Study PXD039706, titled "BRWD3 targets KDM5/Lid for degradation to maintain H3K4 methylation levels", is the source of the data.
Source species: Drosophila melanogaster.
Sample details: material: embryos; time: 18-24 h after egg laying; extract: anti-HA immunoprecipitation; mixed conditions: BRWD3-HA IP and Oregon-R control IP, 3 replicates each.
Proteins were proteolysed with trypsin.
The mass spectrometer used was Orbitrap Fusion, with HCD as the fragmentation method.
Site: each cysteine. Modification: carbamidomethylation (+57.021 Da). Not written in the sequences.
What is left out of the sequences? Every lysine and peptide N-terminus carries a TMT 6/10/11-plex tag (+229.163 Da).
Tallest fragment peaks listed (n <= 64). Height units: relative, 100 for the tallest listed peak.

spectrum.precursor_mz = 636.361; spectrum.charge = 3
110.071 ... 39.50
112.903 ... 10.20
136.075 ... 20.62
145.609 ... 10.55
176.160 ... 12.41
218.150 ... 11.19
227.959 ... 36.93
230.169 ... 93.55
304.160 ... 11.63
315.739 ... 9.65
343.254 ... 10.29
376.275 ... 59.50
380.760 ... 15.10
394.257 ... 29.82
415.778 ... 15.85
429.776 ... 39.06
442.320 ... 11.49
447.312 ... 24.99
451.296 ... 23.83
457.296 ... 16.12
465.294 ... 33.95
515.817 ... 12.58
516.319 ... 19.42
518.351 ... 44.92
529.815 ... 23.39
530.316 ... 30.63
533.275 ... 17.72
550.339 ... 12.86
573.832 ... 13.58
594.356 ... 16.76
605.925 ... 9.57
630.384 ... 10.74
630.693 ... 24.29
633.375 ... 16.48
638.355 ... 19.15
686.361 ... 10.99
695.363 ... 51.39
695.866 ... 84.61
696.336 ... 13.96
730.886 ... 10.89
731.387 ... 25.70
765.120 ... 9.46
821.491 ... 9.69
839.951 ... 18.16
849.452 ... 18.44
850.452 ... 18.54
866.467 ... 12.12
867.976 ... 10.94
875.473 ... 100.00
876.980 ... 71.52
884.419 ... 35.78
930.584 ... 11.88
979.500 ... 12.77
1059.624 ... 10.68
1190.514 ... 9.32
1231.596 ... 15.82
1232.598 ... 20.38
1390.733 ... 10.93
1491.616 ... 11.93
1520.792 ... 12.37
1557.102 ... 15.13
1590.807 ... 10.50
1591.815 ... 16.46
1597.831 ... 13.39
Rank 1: AKEAAESEDAAK
Confidence in the match: 99%
Could also be: none found
Modifications: only the fixed ones; Monoisotopic mass: 1906.0616 Da; Explained intensity: 42%; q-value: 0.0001; Protein match: Large ribosomal subunit protein eL13 (RpL13, P41126); Residues: 199-210; Species: Drosophila melanogaster; Neutral mass: 1906.061 Da; Residues the ladder does not order: A1-E3, S7-E8
Peak assignments: 230.169 -> whole tag | 376.275 -> y(1) | 394.257 -> b(3)++ | 429.776 -> b(4)++ | 447.312 -> y(2) | 465.294 -> b(5)++ | 518.351 -> y(3) | 529.815 -> b(6)++ | 530.316 -> b(6)++ iso1 | 633.375 -> y(4) | 686.361 -> b(9)-H2O++ | 695.363 -> b(9)++ | 695.866 -> b(9)++ iso1 | 730.886 -> b(10)++ | 849.452 -> y(6) | 850.452 -> y(6) iso1 | 1231.596 -> y(10)-H2O | 1232.598 -> y(10)-H2O iso1